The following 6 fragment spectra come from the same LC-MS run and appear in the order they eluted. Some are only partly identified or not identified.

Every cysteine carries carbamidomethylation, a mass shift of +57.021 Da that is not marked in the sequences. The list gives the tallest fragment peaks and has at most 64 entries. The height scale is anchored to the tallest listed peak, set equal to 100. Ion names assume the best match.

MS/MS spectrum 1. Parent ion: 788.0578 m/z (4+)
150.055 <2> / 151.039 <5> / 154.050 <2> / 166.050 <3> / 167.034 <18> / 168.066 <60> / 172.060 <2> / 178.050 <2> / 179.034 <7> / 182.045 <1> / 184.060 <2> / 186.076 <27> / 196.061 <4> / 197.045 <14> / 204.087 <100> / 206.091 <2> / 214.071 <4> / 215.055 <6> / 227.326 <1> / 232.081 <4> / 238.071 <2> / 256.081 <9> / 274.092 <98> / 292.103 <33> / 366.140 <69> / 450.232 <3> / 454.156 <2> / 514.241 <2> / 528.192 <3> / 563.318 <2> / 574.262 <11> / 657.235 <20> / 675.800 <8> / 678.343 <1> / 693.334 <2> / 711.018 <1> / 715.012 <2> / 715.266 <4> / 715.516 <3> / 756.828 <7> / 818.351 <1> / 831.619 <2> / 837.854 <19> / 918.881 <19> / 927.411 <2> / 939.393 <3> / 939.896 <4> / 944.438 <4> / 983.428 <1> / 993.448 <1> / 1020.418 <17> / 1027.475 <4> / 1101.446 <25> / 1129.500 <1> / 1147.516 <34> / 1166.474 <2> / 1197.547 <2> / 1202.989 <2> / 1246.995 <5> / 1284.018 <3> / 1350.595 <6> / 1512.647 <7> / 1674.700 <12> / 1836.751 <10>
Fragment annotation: -
Best hit: none found
Observed mass: 3148.202 Da

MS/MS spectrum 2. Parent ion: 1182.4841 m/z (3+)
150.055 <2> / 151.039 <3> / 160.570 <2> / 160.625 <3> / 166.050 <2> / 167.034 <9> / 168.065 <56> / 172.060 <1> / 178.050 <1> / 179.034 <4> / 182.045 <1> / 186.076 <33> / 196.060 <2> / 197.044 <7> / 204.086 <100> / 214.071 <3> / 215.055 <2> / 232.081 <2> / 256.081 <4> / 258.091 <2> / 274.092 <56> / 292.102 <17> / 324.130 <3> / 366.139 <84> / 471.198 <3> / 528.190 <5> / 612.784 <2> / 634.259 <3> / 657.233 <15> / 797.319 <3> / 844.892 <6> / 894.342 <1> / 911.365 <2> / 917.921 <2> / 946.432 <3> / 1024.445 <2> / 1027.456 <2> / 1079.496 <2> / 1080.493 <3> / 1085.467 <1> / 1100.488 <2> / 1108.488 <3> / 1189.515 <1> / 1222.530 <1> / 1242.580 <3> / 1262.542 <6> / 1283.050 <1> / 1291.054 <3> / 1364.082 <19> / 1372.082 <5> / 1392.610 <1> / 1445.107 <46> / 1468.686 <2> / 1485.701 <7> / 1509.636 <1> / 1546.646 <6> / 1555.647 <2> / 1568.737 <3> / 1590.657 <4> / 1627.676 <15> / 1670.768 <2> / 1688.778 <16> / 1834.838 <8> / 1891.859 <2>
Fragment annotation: 324.130 = b3, 471.198 = b4, 634.259 = b5, 797.319 = b6, 911.365 = b7, 1024.445 = b8, 894.342 = b7-NH3, 1222.530 = b10-H2O, 168.065 = HexNAc-2H2O, 186.076 = HexNAc-H2O, 204.086 = HexNAc, 274.092 = NeuAc-H2O, 292.102 = NeuAc, 366.139 = HexHexNAc, 528.190 = Hex2HexNAc, 657.233 = HexHexNAcNeuAc, 844.892 = Y1++, 917.921 = Y1+Fuc++, 946.432 = Y2++, 1027.456 = Y3++, 1108.488 = Y4++, 1189.515 = Y5++, 1485.701 = Y0, 1688.778 = Y1, 1834.838 = Y1+Fuc, 1891.859 = Y2
Best hit: EGHFYYN(HexNAc4Hex5Fuc1NeuAc1)ISEVK
Estimated confidence: 0.90
Explained intensity: 71%
Observed mass: 3544.430 Da
Residues whose order the peaks leave open: E1-H3, S9-K12

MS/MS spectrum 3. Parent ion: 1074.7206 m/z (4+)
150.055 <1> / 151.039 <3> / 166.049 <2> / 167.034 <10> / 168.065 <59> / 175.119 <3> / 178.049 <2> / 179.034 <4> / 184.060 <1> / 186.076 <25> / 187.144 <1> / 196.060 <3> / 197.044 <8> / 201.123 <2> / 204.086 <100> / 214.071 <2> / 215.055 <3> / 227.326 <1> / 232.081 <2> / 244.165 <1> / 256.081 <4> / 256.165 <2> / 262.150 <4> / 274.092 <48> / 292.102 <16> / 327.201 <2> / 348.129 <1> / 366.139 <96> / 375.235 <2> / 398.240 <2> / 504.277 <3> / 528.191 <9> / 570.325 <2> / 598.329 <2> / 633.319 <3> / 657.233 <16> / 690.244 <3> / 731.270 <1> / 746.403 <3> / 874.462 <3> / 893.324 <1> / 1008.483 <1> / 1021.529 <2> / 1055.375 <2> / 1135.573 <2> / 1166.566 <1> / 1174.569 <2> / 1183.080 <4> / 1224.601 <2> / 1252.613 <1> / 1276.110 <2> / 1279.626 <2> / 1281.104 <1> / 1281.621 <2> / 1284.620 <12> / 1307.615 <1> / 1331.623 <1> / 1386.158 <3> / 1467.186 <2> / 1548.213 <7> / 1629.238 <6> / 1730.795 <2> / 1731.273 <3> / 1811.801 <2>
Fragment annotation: 175.119 = y1, 262.150 = y2, 375.235 = y3, 504.277 = y4, 633.319 = y5, 746.403 = y6, 874.462 = y7, 1021.529 = y8, 1135.573 = y9, 1279.626 = y11, 256.165 = b3, 327.201 = b4, 398.240 = b5, 168.065 = HexNAc-2H2O, 186.076 = HexNAc-H2O, 204.086 = HexNAc, 366.139 = HexHexNAc, 528.191 = Hex2HexNAc, 1183.080 = Y0++, 1284.620 = Y1++, 1386.158 = Y2++, 1467.186 = Y3++, 1548.213 = Y4++, 1629.238 = Y5++, 201.123 = int. IS
Best hit: AALAAFNAQNNGSNFQLEEISR carrying about 1931 Da of N-glycan of unsettled composition
Estimated confidence: 0.90
Observed mass: 4294.853 Da

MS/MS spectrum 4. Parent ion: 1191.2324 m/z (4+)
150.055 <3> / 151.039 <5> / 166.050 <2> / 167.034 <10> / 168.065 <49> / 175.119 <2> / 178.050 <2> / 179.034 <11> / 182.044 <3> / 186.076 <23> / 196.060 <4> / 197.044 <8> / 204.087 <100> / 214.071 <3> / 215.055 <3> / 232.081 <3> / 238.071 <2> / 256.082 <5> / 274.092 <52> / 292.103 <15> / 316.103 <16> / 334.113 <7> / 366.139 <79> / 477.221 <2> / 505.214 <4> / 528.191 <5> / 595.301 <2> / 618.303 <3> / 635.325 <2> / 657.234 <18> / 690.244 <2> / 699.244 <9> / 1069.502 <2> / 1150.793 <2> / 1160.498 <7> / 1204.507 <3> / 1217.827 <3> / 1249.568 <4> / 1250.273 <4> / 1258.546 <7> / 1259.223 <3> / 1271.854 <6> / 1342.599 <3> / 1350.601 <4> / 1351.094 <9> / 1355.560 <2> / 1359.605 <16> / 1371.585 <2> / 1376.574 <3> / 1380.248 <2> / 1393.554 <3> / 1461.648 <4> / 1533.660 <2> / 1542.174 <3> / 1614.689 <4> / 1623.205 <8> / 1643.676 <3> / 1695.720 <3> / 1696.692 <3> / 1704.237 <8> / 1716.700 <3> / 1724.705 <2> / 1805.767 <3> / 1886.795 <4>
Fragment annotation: -
Best hit: no confident match
Observed mass: 4760.900 Da

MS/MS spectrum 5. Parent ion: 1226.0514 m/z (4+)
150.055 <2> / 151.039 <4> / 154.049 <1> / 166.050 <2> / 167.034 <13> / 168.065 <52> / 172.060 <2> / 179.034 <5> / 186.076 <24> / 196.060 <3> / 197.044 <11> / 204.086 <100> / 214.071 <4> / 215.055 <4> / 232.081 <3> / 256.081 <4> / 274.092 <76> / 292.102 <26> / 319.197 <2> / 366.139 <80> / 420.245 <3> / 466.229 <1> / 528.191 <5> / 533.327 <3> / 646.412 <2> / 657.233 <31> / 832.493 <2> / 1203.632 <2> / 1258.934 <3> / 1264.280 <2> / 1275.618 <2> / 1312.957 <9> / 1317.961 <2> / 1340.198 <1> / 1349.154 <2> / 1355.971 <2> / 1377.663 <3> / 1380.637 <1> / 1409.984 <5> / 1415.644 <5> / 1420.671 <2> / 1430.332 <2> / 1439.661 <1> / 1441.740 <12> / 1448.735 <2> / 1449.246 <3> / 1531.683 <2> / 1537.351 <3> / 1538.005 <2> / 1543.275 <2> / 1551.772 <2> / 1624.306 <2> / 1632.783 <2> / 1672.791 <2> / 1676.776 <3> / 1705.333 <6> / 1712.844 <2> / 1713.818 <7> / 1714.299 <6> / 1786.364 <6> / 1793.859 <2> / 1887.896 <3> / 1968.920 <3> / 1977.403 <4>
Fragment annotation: 319.197 = y3, 420.245 = y4, 533.327 = y5, 646.412 = y6, 832.493 = y7, 1203.632 = y10, 168.065 = HexNAc-2H2O, 186.076 = HexNAc-H2O, 204.086 = HexNAc, 274.092 = NeuAc-H2O, 292.102 = NeuAc, 366.139 = HexHexNAc, 528.191 = Hex2HexNAc, 657.233 = HexHexNAcNeuAc, 1340.198 = Y0++, 1441.740 = Y1++, 1543.275 = Y2++, 1624.306 = Y3++, 1705.333 = Y4++, 1786.364 = Y5++
Best hit: MVSHHNLTTGATLINEQWLLTTAK plus an N-glycan near 2222 Da; its composition is open
Estimated confidence: 0.90
Observed mass: 4900.176 Da

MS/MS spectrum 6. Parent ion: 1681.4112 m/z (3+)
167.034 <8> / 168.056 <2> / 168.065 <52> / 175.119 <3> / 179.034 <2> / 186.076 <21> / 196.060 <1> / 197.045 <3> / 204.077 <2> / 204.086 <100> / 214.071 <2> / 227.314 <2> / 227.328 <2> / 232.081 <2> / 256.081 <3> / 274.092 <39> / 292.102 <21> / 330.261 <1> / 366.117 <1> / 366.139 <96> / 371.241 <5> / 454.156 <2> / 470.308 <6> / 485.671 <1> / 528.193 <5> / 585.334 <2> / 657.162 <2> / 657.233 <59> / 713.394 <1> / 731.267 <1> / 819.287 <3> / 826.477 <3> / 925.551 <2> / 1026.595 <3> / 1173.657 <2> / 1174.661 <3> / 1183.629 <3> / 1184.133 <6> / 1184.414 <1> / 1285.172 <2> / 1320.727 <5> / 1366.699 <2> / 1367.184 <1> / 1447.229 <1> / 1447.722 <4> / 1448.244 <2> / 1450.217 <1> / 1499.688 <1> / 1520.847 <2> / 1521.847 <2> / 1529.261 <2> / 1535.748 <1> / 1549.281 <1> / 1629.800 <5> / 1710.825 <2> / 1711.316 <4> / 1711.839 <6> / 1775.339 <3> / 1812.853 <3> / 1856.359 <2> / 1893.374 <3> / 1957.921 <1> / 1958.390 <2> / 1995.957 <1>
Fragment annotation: 175.119 = y1, 371.241 = y3, 470.308 = y4, 585.334 = y5, 713.394 = y6, 826.477 = y7, 925.551 = y8, 1026.595 = y9, 1173.657 = y10, 1320.727 = y11, 1520.847 = y13, 168.065 = HexNAc-2H2O, 186.076 = HexNAc-H2O, 204.086 = HexNAc, 274.092 = NeuAc-H2O, 292.102 = NeuAc, 366.139 = HexHexNAc, 528.193 = Hex2HexNAc, 657.233 = HexHexNAcNeuAc, 1183.629 = Y1++, 1285.172 = Y2++, 1447.229 = Y4++, 1184.133 = Y1++ isotope, 1447.722 = Y4++ isotope, 1521.847 = y13 isotope
Best hit: VSNQTLSLFFTVLQDVPVR with an N-glycan of about 2879 Da, composition not settled
Estimated confidence: 0.90
Observed mass: 5041.212 Da

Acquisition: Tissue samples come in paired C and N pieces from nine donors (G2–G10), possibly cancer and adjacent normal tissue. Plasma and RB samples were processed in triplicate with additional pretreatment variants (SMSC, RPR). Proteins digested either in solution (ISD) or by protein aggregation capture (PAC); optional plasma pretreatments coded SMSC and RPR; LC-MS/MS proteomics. Conditions of this sample: material: plasma. Digested with trypsin. Fragmentation = HCD.